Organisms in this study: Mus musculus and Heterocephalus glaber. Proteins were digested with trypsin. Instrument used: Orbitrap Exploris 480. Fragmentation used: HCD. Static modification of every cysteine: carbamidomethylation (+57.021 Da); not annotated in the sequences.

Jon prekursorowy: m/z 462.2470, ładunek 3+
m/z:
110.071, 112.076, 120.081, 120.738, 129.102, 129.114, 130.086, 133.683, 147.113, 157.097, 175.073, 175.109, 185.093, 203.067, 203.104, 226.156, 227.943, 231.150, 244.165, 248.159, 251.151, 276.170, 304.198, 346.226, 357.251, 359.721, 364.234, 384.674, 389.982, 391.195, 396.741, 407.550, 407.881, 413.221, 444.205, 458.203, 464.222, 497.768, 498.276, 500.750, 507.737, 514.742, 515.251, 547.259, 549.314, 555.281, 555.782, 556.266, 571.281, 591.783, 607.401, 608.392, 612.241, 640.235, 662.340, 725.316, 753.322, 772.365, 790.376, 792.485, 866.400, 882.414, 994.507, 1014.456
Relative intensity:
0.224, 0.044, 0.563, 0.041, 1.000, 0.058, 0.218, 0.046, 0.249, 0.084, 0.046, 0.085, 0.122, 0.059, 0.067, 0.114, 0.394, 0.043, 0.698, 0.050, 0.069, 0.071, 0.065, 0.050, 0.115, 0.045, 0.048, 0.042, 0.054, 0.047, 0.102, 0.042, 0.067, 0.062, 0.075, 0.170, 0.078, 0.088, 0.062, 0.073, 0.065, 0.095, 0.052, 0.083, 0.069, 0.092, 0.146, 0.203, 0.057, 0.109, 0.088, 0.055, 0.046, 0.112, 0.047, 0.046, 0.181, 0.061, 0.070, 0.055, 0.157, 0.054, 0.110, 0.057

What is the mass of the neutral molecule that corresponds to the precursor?
Computed: 1383.719 Da. Method: (m/z − 1.00728) × 3.

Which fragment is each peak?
{"147.113": "y1 +K", "244.165": "y2 +P", "357.251": "y3 +L", "607.401": "y5 +HL", "304.198": "y5²⁺", "792.485": "y7 +GQ", "396.741": "y7²⁺", "497.768": "y9²⁺ +SD", "555.281": "y10²⁺ +D", "413.221": "y11³⁺ +K", "276.170": "b2 +FK", "391.195": "b3 +D", "458.203": "b8²⁺", "514.742": "b9²⁺ +L", "571.281": "b10²⁺ +L", "129.102": "y1-H2O", "130.086": "y1-NH3", "226.156": "y2-H2O", "359.721": "y6-NH3²⁺", "364.234": "int(HLL)", "110.071": "imm(H)", "120.081": "imm(F)"}

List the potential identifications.
FKDSDGQHLLPK
Reliability: 99%